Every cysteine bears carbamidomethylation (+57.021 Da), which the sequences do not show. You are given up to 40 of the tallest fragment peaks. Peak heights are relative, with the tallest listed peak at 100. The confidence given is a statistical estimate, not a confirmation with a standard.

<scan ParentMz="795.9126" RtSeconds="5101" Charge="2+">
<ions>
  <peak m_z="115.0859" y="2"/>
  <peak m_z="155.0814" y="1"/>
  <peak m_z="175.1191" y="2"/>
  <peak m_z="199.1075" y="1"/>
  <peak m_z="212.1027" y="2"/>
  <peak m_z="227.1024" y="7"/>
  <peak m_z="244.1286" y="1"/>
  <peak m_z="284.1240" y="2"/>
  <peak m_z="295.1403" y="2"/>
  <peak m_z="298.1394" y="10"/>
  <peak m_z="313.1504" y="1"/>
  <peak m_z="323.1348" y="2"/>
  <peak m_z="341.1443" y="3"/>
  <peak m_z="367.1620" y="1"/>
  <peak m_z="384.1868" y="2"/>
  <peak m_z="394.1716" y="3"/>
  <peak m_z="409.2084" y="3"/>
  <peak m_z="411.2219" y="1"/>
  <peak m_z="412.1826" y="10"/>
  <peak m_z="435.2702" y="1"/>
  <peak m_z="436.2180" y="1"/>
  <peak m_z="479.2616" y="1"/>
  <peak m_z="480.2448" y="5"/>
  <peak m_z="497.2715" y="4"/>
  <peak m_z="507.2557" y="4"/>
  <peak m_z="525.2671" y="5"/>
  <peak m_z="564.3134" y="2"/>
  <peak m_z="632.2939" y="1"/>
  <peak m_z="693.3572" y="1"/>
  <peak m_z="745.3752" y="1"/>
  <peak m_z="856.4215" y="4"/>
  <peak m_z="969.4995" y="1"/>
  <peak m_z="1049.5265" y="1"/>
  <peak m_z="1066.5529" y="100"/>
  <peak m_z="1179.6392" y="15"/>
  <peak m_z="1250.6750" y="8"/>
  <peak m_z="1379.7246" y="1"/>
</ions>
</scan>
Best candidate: GGPEALPIYEELFR [near certain, 99%]
PTMs: none; Formula: C74H111N17O22; Theoretical neutral mass: 1589.8090 Da; Intensity explained: 92%; Residues the ladder does not order: G1-P3, L12-F13
Labelled peaks:
155.0814 → GP internal
175.1191 → y1
199.1075 → PE-CO internal
212.1027 → b3
227.1024 → PE internal
284.1240 → GPE internal
298.1394 → PEA internal
313.1504 → a4
323.1348 → b4-H2O
341.1443 → b4
384.1868 → a5
394.1716 → b5-H2O
411.2219 → PEAL internal
412.1826 → b5
435.2702 → y3
497.2715 → a6
507.2557 → b6-H2O
525.2671 → b6
564.3134 → y4
632.2939 → PIYEE internal
693.3572 → y5
745.3752 → PIYEEL internal
856.4215 → y6
969.4995 → y7
1049.5265 → y8-NH3
1066.5529 → y8
1179.6392 → y9
1250.6750 → y10
1379.7246 → y11

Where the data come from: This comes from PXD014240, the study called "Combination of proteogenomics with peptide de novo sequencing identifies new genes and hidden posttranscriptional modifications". Sample organism: Sordaria macrospora. Sample conditions: strain: R19027 (wild type); genotype: wild type; genome: PRJNA391581; material: mycelium; time: 7 days; medium: BMM liquid medium; method: trypsin digestion, pH 8. Proteolytic enzyme: trypsin.